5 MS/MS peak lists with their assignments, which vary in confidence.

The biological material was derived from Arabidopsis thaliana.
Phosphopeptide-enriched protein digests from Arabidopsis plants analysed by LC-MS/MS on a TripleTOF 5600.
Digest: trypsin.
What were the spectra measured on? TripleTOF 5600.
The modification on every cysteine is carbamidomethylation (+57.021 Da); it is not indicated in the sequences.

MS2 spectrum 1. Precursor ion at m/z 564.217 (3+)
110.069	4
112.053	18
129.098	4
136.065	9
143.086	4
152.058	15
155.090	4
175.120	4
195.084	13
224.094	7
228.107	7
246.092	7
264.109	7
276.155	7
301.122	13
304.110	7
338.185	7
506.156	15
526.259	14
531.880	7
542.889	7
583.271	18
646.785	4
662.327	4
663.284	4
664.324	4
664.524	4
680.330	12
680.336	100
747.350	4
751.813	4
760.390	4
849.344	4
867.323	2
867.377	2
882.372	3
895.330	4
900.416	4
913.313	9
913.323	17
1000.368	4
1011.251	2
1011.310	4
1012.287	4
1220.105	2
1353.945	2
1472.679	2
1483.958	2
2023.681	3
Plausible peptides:
1) YHGHS[Phospho]M[Oxidation]SDPGSTYR (tentative)
2) YHGHSM[Oxidation]S[Phospho]DPGSTYR (speculative)
Annotation under the best match:
m/z 680.336: y6
m/z 913.323: b8-H3PO4
m/z 506.156: b8 2+
m/z 526.259: y4
m/z 338.185: y2
m/z 542.889: prec-CH4SO 3+
m/z 110.069: immonium H
m/z 175.120: y1
m/z 662.327: y6-H2O
m/z 1011.310: b8

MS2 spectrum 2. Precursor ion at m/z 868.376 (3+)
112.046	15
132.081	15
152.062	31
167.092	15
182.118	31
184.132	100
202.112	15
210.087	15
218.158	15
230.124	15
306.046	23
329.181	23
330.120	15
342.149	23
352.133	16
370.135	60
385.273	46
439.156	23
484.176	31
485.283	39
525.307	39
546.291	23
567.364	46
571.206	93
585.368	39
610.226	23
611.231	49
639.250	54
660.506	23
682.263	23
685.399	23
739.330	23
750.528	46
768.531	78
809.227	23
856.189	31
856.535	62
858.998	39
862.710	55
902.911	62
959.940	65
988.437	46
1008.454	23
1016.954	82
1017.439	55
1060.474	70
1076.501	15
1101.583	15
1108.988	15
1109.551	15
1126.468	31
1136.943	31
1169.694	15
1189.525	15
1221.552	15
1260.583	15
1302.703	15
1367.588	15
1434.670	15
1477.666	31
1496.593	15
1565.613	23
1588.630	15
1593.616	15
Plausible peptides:
1) [Gln->pyro-Glu]-QSGGGNSGGGGGGGRPCYSCGEVGHLAK (good)
Annotation:
m/z 571.206: b7
m/z 1016.954: y21 2+
m/z 1060.474: y22 2+
m/z 959.940: y19 2+
m/z 902.911: y17 2+
m/z 370.135: b5
m/z 862.710: prec-NH3 3+
m/z 988.437: y20 2+
m/z 525.307: y5
m/z 484.176: b6
m/z 1126.468: b15
m/z 1136.943: b25 2+
m/z 1477.666: y13
m/z 610.226: b8-H2O
m/z 739.330: y13 2+
m/z 1008.454: y21-NH3 2+
m/z 1108.988: y23-NH3 2+

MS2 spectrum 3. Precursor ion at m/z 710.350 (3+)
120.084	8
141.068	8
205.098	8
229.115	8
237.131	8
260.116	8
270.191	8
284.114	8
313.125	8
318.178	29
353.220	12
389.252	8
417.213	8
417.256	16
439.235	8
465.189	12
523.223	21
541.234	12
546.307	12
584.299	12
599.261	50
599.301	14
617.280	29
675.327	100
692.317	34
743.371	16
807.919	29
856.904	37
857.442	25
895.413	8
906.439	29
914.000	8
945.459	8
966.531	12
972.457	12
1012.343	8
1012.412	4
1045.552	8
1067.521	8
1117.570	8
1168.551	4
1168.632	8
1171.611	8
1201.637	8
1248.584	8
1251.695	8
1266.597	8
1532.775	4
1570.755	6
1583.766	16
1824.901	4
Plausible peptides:
1) FGIVEGLM[Oxidation]TTVHS[Phospho]ITATQK (tentative)
2) FGIVEGLM[Oxidation]TTVHSITAT[Phospho]QK (speculative)
3) FGIVEGLM[Oxidation]TTVHSIT[Phospho]ATQK (speculative)
Annotation under the best match:
m/z 856.904: y15 2+
m/z 318.178: b3
m/z 807.919: y15-H3PO4 2+
m/z 906.439: y16 2+
m/z 857.442: y16-H3PO4 2+
m/z 417.256: b4
m/z 1583.766: y14
m/z 966.531: y9-H3PO4
m/z 1168.632: y11-H3PO4
m/z 120.084: immonium F
m/z 205.098: b2
m/z 439.235: TTVH internal
m/z 914.000: y17-H3PO4 2+
m/z 1248.584: y11-H2O
m/z 1266.597: y11

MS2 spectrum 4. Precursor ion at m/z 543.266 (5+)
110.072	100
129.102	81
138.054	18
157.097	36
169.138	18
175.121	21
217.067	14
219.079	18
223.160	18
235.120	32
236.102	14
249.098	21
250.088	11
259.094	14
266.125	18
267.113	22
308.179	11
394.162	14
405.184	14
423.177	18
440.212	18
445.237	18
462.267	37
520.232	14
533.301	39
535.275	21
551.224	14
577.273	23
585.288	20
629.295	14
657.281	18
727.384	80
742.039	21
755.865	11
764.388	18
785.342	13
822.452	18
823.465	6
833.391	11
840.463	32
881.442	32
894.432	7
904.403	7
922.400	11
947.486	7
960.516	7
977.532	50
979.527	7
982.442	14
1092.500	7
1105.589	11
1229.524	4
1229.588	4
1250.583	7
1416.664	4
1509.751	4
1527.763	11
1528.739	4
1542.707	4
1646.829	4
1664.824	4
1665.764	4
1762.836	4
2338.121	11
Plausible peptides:
1) GVAM[Oxidation]NPVEHPHGGGNHQHIGHASTVR (firm)
Annotation:
m/z 110.072: immonium H
m/z 129.102: a2
m/z 727.384: y7
m/z 977.532: y9
m/z 533.301: y5
m/z 462.267: y4
m/z 157.097: b2
m/z 840.463: y8
m/z 235.120: HP internal
m/z 881.442: y17 2+
m/z 175.121: y1
m/z 742.039: y21 3+
m/z 219.079: AM[Oxidation] internal
m/z 266.125: HQ internal
m/z 440.212: NPVE internal
m/z 445.237: y4-NH3
m/z 764.388: y15 2+
m/z 822.452: y8-H2O
m/z 2338.121: y22
m/z 755.865: y15-NH3 2+
m/z 1105.589: y10
m/z 1527.763: y15
m/z 960.516: y9-NH3
m/z 1509.751: y15-H2O
m/z 1646.829: y16-H2O
m/z 1664.824: y16

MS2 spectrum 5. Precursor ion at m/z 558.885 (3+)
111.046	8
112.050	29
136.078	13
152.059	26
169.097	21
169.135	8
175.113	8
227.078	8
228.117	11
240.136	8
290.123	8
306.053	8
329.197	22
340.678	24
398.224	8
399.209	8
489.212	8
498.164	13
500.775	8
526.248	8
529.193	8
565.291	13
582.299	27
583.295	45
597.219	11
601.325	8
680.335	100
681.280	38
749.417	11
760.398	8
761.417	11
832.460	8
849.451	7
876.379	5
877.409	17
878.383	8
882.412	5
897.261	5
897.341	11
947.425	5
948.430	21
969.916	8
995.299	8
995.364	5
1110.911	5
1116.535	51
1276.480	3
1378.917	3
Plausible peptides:
1) YHGHS[Phospho]MSDPGSTYR (tentative)
Annotation:
m/z 680.335: y6
m/z 583.295: y5
m/z 340.678: y6 2+
m/z 498.164: b8 2+
m/z 136.078: immonium Y
m/z 565.291: y5-H2O
m/z 897.341: b8-H3PO4
m/z 882.412: y8